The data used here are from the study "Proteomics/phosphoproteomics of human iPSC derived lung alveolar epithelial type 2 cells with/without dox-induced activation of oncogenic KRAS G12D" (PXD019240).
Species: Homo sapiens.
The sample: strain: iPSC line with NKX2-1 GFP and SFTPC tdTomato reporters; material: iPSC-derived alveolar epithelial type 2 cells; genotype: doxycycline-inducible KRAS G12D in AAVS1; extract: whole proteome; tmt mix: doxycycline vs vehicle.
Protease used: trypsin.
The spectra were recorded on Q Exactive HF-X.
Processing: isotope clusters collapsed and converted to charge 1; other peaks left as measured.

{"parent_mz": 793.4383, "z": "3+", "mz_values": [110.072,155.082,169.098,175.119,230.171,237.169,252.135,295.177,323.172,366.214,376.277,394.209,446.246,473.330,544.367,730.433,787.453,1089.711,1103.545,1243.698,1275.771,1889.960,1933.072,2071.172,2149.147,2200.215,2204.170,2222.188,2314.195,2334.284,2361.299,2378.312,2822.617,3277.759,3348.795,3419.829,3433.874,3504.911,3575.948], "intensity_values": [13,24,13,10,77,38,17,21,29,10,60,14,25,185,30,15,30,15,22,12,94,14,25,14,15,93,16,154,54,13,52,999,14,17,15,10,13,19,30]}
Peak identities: intact tag at 230.171; y1 at 376.277; b2 at 446.246; y10-NH3^2 at 787.453; y5 at 1089.711; b8 at 1103.545; y7 at 1275.771; b13 at 1889.960; y13 at 1933.072; p at 2378.312
Best match: [+229.1629]-TDNVEVTDGENK[+229.1629]EIK[+229.1629] (0.90)
Formula: C93[13C]12H175N22[15N]3O36; Theoretical neutral mass: 2377.2945 Da; Share of listed intensity explained: 59%; Cleavages seen: 5 of 14; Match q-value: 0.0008; From protein: PHD finger protein 3 (PHF3, Q92576); Precursor neutral mass: 2377.293 Da